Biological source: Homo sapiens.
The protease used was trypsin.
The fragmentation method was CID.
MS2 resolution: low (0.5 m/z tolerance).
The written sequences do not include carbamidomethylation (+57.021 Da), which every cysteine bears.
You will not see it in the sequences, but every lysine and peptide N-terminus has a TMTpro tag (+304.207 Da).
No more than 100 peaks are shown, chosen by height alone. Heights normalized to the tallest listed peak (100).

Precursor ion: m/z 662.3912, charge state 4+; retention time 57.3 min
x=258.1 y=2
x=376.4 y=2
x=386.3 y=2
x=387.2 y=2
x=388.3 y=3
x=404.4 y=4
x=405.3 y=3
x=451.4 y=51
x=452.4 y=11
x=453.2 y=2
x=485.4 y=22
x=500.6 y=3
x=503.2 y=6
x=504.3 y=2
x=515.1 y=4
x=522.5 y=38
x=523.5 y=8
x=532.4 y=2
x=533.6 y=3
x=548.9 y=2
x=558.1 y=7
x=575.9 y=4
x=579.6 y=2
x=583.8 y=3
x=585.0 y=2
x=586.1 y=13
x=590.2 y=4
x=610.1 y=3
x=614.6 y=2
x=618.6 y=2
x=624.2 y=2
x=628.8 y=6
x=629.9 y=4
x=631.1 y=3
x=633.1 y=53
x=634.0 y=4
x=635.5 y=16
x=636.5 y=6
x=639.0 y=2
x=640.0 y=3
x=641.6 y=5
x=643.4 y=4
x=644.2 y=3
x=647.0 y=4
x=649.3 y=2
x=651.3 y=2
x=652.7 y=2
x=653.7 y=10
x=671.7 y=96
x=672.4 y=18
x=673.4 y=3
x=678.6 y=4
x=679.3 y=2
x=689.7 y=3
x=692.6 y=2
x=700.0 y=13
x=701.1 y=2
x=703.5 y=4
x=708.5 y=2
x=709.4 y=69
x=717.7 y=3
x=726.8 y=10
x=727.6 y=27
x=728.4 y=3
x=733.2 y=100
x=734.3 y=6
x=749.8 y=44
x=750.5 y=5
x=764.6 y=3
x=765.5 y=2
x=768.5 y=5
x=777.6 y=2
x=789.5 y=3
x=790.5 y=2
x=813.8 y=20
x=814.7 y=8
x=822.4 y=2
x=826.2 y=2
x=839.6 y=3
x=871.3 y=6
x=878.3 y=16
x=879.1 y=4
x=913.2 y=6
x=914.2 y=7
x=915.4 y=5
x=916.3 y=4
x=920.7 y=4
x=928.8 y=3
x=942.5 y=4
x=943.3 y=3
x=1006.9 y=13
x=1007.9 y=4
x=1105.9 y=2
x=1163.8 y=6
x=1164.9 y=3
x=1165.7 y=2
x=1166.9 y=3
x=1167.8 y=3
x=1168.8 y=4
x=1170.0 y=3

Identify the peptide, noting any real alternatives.
1. KYQEQLVQEQELAK (prob. 99%)

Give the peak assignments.
| m/z | ion |
|---|---|
| 451.4 | y(1) |
| 522.5 | y(2) |
| 635.5 | y(3) |
| 764.6 | y(4) |
| 700.0 | b(6) 2+ |
| 749.8 | b(7) 2+ |
| 813.8 | b(8) 2+ |
| 878.3 | b(9) 2+ |
| 1006.9 | b(11) 2+ |
| 709.4 | a(1) |
| 452.4 | y(1) iso1 |
| 523.5 | y(2) iso1 |
| 636.5 | y(3) iso1 |